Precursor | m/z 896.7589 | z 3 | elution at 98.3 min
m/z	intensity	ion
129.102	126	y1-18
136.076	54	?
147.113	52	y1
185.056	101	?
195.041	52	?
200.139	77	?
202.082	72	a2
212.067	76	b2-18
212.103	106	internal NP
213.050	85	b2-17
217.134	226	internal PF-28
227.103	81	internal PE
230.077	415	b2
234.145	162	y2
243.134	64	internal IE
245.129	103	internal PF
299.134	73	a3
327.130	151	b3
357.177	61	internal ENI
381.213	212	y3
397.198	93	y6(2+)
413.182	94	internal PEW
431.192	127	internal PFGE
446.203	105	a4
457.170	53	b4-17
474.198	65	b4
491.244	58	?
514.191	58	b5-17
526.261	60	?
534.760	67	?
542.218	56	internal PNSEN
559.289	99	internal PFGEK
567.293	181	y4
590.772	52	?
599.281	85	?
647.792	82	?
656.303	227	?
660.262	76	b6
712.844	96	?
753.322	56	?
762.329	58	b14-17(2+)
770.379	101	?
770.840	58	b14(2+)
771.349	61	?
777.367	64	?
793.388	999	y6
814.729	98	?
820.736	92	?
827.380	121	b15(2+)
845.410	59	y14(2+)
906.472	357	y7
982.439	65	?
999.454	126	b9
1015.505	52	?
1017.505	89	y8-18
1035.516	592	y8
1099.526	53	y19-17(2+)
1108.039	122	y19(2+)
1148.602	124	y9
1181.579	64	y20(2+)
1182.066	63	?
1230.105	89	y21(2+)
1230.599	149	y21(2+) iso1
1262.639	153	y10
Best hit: DNPFGEKPNPNSENIELPEWFSK
Confidence: 99%
Formula: C121H174N30O40
Calculated mass: 2687.2504 Da
Mass error: +1.7 ppm
Cleavages seen: 14 of 22
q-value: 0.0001
Observed mass: 2687.255 Da
Order not shown by the fragments: D1-N2, G5-E6, K7-N9, P10-E13, P18-E19

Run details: Source species: Arabidopsis thaliana. Conditions of this sample: strain: Columbia-0; genotype: wild type. The proteins underwent trypsin digestion. Acquisition: HCD on Q Exactive HF.